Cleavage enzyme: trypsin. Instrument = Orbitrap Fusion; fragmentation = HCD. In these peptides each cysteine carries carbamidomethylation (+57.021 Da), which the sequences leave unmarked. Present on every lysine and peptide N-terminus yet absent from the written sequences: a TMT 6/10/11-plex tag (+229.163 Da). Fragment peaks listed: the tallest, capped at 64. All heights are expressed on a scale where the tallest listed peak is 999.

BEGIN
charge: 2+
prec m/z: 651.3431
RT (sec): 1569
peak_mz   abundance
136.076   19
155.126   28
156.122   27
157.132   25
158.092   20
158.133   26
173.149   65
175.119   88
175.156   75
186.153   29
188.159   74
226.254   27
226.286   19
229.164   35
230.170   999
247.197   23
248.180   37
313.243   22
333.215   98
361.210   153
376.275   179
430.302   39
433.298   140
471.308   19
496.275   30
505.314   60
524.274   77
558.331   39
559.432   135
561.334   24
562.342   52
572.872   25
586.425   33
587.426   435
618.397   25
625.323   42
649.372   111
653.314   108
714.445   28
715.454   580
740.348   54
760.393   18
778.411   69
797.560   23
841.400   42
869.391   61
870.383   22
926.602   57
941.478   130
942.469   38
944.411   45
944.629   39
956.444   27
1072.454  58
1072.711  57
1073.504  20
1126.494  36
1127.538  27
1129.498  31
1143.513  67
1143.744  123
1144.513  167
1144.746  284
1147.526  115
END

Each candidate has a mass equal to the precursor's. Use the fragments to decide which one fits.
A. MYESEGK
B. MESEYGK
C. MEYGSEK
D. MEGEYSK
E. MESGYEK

The answer is A. Matched b and y ions by option: 11 for A, 5 for B, 6 for C, 3 for D and 4 for E.

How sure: 99%
Annotated peaks: 230.17 -> intact tag, 376.28 -> y1, 361.21 -> b1, 433.30 -> y2, 941.48 -> y6, 649.37 -> y4, 653.31 -> b3, 333.22 -> a1, 524.27 -> b2, 778.41 -> y5, 869.39 -> b5, 740.35 -> b4, 562.34 -> y3, 841.40 -> a5, 625.32 -> a3, 496.28 -> a2, 136.08 -> immonium Y